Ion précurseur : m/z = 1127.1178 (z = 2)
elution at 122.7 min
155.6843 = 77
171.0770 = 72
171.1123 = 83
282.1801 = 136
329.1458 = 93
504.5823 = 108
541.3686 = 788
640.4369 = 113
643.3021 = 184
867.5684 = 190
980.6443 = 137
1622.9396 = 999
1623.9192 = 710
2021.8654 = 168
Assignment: AVSTSANPSESEIIINVPLALK (prob. 0.90)
Modified residues: none; Elemental formula: C99H169N25O34; Calculated monoisotopic mass: 2252.2264 Da; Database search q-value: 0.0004; Neutral mass: 2252.221 Da
Explained peaks: 1622.9396 (y15); 541.3686 (y5); 867.5684 (y8); 980.6443 (y9); 282.1801 (internal PLA); 640.4369 (y6); 171.1123 (b2)

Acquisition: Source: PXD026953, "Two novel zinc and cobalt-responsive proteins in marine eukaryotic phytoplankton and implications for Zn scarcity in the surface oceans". Conditions of this sample: organism: Thalassiosira pseudonana; strain: CCMP1335; material: whole cells; treatment: cobalt added (no zinc); time: log phase; medium: EDTA-buffered trace metal seawater medium. Cleavage enzyme: trypsin. Which instrument? Q Exactive.